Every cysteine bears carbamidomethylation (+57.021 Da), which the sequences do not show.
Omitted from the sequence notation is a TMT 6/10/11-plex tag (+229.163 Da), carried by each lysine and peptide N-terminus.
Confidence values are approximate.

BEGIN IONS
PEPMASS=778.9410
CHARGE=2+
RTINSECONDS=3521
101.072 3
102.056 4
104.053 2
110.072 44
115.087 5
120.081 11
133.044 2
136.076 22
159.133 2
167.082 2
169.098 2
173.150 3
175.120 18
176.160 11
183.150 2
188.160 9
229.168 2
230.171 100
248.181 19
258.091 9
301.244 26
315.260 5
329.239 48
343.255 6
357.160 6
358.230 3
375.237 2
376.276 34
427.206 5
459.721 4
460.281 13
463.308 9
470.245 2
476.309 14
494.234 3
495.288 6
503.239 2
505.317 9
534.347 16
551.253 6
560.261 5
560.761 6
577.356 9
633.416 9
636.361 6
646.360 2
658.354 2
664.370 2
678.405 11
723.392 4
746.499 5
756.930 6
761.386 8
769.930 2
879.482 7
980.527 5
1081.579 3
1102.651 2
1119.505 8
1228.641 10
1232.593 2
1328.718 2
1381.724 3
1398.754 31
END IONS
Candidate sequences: {"VFTTVGSMEK": "99%"}
Modifications: only the fixed ones; Precursor mass error: -0.7 ppm; Share of listed intensity explained: 47%; Bond coverage: 8 of 9; Source protein: Fatty acid synthase (FASN, A0A669BQD2); Organism: Oreochromis niloticus; Order not shown by the fragments: V5-G6
Peak assignments: imm(E) 102.06 | imm(M) 104.05 | imm(F) 120.08 | whole tag 230.17 | a1+ 301.24 | b1+ 329.24 | y1+ 376.28 | b2+ 476.31 | y2+ 505.32 | b3+ 577.36 | y3+ 636.36 | b4+ 678.41 | y4+ 723.39 | y6+ 879.48 | y7+ 980.53 | y8+ 1081.58 | y9+ 1228.64

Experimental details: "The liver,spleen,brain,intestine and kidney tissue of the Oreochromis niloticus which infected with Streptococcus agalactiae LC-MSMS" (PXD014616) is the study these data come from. The sample was prepared from Oreochromis niloticus niloticus. Sample details: fraction: 5. Digested with trypsin. Acquired on Q Exactive with HCD.